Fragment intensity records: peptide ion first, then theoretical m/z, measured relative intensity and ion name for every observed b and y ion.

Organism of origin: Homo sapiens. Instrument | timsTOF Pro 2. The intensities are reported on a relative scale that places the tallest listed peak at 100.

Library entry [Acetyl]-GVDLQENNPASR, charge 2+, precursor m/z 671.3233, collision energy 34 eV
430.241[100] = y4
544.284[55] = y5
658.327[31] = y6
787.369[33] = y7
915.428[46] = y8
1028.512[17] = y9
1080.496[25] = b10
1143.539[27] = y10

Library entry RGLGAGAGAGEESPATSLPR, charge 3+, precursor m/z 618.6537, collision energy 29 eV
272.172[20] = y2
356.198[58] = b9^2+
371.216[29] = y7^2+
384.709[63] = b10^2+
385.256[9] = y3
449.230[24] = b11^2+
455.272[36] = b5
472.288[41] = y4
512.294[37] = b6
513.752[33] = b12^2+
557.268[34] = b13^2+
573.336[100] = y5
583.331[16] = b7
640.353[44] = b8
641.313[54] = b15^2+
644.373[50] = y6
691.837[9] = b16^2+
711.390[54] = b9
741.425[33] = y7
768.411[23] = b10
828.457[35] = y8
897.454[21] = b11
957.500[25] = y9
1026.496[8] = b12
1086.543[9] = y10
1113.528[9] = b13
1143.564[28] = y11
1281.618[19] = b15

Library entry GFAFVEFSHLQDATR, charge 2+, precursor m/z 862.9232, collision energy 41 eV
347.204[100] = y3
423.203[13] = b4
462.231[31] = y4
522.271[32] = b5
590.289[29] = y5
651.314[69] = b6
840.432[52] = y7
927.464[72] = y8
1074.533[16] = y9
1203.575[48] = y10
1302.644[13] = y11

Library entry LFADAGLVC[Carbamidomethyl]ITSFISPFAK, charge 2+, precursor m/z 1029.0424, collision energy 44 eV
261.160[51] = b2
332.197[36] = b3
365.218[35] = y3
447.224[56] = b4
462.271[69] = y4
518.261[85] = b5
549.303[55] = y5
575.282[33] = b6
662.387[13] = y6
688.366[67] = b7
787.435[63] = b8
809.456[72] = y7
896.488[99] = y8
947.466[32] = b9
997.535[59] = y9
1060.550[83] = b10
1110.619[49] = y10
1248.629[28] = b12
1270.650[91] = y11
1369.718[100] = y12
1395.698[52] = b13
1539.824[60] = y14
1610.861[19] = y15

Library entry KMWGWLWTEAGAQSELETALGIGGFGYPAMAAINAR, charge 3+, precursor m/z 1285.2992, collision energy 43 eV
246.156[31] = y2
360.199[60] = y3
457.747[42] = y9^2+
473.283[71] = y4
503.243[23] = b4
539.279[40] = y10^2+
544.320[27] = y5
615.357[36] = y6
689.323[24] = b5
746.398[13] = y7
754.888[64] = y15^2+
783.398[68] = y16^2+
802.407[57] = b6
839.940[28] = y17^2+
875.459[29] = y18^2+
914.488[85] = y9
925.983[41] = y19^2+
988.486[23] = b7
1047.046[13] = y21^2+
1052.994[42] = b18^2+
1077.551[23] = y10
1088.512[64] = b19^2+
1089.534[11] = b8
1134.572[32] = y11
1145.054[33] = b20^2+
1155.083[26] = y23^2+
1173.565[100] = b21^2+
1219.113[11] = y24^2+
1230.107[27] = b22^2+
1258.618[12] = b23^2+
1281.641[12] = y12
1287.128[75] = b24^2+
1289.614[35] = b10
1318.661[26] = y27^2+
1338.662[36] = y13
1346.635[25] = b11
1360.662[25] = b25^2+
1389.173[42] = b26^2+
1395.684[80] = y14
1470.705[44] = b27^2+
1508.768[25] = y15
1554.750[65] = b29^2+
1565.789[35] = y16
1678.873[62] = y17
1691.307[37] = b32^2+

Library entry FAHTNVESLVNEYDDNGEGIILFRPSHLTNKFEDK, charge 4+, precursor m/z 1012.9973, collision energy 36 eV
356.172[38] = b3
457.219[23] = b4
500.248[47] = b9^2+
549.783[98] = b10^2+
606.804[70] = b11^2+
658.336[74] = y11^2+
671.325[48] = b12^2+
736.386[60] = y12^2+
810.370[45] = b14^2+
866.462[50] = y14^2+
886.405[48] = b8
923.005[100] = y15^2+
994.520[27] = y8
999.489[23] = b9
1008.057[58] = y17^2+
1046.448[14] = b19^2+
1072.579[37] = y18^2+
1098.558[13] = b10
1101.089[15] = y19^2+
1159.532[41] = b21^2+
1212.601[28] = b11
1273.138[44] = y22^2+
1341.643[26] = b12
1354.669[58] = y23^2+
1419.191[15] = y24^2+
1476.212[40] = y25^2+